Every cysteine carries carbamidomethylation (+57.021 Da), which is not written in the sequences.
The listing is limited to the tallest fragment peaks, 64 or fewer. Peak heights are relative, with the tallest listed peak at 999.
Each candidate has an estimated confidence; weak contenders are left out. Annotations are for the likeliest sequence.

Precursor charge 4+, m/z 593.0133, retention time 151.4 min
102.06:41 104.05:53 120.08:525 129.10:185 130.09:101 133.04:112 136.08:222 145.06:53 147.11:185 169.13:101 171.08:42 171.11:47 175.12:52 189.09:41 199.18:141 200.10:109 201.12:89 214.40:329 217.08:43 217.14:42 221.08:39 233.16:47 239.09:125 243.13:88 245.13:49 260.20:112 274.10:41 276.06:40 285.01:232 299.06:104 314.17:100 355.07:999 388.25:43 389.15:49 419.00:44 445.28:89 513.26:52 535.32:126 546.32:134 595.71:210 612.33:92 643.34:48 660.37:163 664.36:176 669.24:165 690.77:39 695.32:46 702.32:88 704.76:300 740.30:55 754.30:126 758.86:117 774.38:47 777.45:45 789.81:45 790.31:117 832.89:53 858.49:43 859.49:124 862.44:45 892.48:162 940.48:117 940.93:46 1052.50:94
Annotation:
| m/z | ion |
|---|---|
| 120.08 | F immonium |
| 147.11 | y1 |
| 129.10 | y1-H2O |
| 660.37 | y6 |
| 546.32 | y5 |
| 758.86 | y14²⁺ |
| 260.20 | y2 |
| 130.09 | y1-NH3 |
| 445.28 | y4 |
| 702.32 | y13²⁺ |
| 145.06 | b2 |
| 104.05 | M immonium |
| 643.34 | y6-NH3 |
| 774.38 | y7-NH3 |
| 862.44 | y8 |
| 388.25 | y3 |
| 102.06 | E immonium |
| 274.10 | b3 |
First choice: SGESEDTFIADFAVAMNTGQIK plus a calcium ion in place of two protons (+37.947 Da), site not determined
Confidence: 0.90
Observed mass: 2368.024 Da

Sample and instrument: Sample conditions: organism: microbial mat metagenome (Epsilon- and Gammaproteobacteria); material: filamentous microbial biofilm; setting: shallow-water marine gas vent, about 3 m depth; extract: total protein, Laemmli buffer and urea, in-gel trypsin digest; method: label-free nanoLC-MS/MS, C18, Q Exactive HF, data-dependent acquisition. Digestion of the proteins employed trypsin.